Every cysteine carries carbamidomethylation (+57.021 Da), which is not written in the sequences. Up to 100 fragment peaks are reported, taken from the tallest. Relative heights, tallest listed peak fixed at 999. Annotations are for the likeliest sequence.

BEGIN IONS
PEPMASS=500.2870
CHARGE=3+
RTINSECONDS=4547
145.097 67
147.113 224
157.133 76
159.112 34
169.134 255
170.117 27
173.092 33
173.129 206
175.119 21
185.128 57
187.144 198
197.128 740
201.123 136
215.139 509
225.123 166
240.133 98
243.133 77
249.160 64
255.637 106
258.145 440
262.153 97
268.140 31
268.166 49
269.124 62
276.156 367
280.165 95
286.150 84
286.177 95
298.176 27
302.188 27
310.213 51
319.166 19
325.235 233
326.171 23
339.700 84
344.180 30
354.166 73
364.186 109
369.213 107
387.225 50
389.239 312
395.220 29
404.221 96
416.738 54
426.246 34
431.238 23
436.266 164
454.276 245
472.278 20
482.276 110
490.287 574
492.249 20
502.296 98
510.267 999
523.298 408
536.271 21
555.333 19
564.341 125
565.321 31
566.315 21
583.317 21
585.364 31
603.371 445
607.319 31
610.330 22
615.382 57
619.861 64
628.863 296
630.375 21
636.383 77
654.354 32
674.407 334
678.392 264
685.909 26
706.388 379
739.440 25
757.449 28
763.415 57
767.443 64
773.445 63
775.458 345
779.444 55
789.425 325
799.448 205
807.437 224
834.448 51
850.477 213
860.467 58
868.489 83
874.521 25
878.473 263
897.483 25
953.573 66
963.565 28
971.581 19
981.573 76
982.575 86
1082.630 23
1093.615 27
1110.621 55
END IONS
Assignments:
510.267 b_4-H2O
197.128 int(PV)
490.287 y_4
215.139 a_2
603.371 y_5
258.145 y_2-H2O
706.388 b_6-H2O
276.156 y_2
775.458 y_7
674.407 y_6
389.239 y_3
628.863 y_11++
878.473 b_8-H2O
169.134 int(PV-CO)
454.276 int(RPVT)
807.437 b_7-H2O
147.113 y_1
173.129 int(VT-CO)
225.123 b_2-H2O
201.123 int(VT)
564.341 y_10++
369.213 int(PVTA)
255.637 b_4-H2O++
404.221 b_7-H2O++
280.165 int(PVT-H2O)
286.177 int(TAL)
286.150 int(ER)
243.133 b_2
157.133 int(AL-CO)
354.166 b_3-H2O
145.097 int(TA-CO)
953.573 y_9-H2O
619.861 y_11-H2O++
185.128 int(AL)
1110.621 b_10
387.225 int(TALT)
268.166 int(TAL-H2O)
173.092 int(TA)
607.319 b_5-H2O
585.364 y_5-H2O
268.140 int(ER-H2O)
344.180 a_3
757.449 y_7-H2O
302.188 y_5++
298.176 int(PVT)
874.521 y_8
472.278 y_4-H2O
971.581 y_9
555.333 y_10-H2O++
Peptide call: EIERPVTALTIEK (prob. 99%)
Calculated mass: 1497.8403 Da
Matched intensity: 69%
Cleavages seen: 11 of 12
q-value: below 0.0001
Observed mass: 1497.839 Da
Order taken from the database: E1-I2

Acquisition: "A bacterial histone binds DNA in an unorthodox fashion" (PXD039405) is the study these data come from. Conditions of this sample: organism: Bdellovibrio bacteriovorus; material: cells; extract: whole cell extract; method: Q Exactive, HCD, 120 min gradient. For digestion, trypsin was used. The method of fragmentation was HCD.